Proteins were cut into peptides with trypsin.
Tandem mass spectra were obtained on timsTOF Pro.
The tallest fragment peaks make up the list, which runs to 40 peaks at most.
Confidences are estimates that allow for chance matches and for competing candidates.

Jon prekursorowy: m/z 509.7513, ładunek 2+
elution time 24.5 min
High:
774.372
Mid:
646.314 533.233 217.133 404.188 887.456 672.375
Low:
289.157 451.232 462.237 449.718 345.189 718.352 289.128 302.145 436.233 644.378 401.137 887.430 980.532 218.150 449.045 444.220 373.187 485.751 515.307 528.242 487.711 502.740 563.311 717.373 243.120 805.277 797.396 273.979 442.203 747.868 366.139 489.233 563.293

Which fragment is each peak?
y4 404.188 | y5 533.233 | y6 646.314 | y8 774.372 | y9 887.456 | b4 373.187

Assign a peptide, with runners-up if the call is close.
MIGALEDGGR (secure, 99%)